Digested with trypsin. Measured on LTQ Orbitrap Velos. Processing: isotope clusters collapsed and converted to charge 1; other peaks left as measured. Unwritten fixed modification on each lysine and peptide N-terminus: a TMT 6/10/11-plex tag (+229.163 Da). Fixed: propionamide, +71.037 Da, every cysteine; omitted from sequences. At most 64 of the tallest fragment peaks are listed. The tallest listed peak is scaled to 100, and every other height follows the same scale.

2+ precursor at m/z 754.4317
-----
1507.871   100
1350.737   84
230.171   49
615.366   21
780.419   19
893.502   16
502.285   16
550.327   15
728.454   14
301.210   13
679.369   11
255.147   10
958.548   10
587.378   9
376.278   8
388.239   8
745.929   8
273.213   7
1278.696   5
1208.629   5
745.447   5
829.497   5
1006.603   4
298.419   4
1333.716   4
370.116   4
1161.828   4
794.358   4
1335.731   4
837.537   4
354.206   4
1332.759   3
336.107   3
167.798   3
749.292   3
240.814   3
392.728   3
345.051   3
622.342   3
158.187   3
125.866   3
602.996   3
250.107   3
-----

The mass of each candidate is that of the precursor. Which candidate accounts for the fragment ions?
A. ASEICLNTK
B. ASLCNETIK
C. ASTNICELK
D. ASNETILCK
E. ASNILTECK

ASNILTECK, option E.

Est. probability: 99%
Ion assignments:
* 1507.87 = prec
* 230.17 = tag ion
* 615.37 = b4
* 780.42 = y4
* 893.50 = y5
* 502.29 = b3
* 550.33 = y2
* 728.45 = b5
* 301.21 = b1
* 679.37 = y3
* 958.55 = b7
* 587.38 = a4
* 376.28 = y1
* 388.24 = b2
* 745.93 = prec-NH3(2+)
* 273.21 = a1
* 829.50 = b6